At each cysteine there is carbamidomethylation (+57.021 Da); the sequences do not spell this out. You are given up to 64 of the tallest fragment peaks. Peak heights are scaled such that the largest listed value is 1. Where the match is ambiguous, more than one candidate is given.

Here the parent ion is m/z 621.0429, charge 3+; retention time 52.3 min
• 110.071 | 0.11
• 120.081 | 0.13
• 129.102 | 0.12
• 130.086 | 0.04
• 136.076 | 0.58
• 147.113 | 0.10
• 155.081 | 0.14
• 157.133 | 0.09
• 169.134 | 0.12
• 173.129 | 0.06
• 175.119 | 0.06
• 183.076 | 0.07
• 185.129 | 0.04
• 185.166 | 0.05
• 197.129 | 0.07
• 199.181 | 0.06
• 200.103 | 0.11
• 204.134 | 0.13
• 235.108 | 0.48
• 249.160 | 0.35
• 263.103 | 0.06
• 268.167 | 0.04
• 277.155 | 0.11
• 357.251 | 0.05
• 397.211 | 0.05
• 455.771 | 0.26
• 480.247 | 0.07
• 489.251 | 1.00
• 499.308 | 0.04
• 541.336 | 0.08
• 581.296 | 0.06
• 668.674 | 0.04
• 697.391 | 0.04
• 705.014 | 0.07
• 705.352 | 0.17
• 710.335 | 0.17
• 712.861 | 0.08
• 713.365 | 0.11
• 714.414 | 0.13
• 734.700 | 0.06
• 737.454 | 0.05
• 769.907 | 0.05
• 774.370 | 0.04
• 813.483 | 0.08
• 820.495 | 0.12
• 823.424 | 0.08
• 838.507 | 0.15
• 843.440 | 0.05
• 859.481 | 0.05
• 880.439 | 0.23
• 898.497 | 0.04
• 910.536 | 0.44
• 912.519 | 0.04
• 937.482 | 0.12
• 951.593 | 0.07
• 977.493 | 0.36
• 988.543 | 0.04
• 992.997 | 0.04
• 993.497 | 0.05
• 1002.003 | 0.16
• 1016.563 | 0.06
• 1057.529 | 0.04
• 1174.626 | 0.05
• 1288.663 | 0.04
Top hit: AIDKLPVTIPVQTQPLK, probability 0.99
Molecular formula: C86H149N21O24
Theoretical neutral mass: 1860.1084 Da
Bonds covered: 9 of 16
Annotation: 910.536 (y8), 455.771 (y8²⁺), 838.507 (b8), 714.414 (y6), 820.495 (b8-H2O), 129.102 (y1-H2O), 147.113 (y1), 157.133 (a2), 541.336 (b5), 813.483 (y7), 951.593 (b9), 737.454 (b7), 357.251 (y3), 185.129 (b2), 697.391 (y6-NH3), 130.086 (y1-NH3)
Probably mixed in: DFPGIETFEGK (2+, m/z 620.30): 204.134 (y2), 263.103 (b2), 480.247 (y4), 581.296 (y5), 710.335 (y6), 823.424 (y7), 880.439 (y8), 977.493 (y9)

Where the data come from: The sample originates from Scophthalmus maximus. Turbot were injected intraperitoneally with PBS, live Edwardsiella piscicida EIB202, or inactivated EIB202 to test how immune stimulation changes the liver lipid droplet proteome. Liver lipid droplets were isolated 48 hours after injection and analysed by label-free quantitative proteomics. The protein sample was treated with trypsin for digestion. Tandem mass spectra were obtained on Q Exactive HF by means of HCD fragmentation.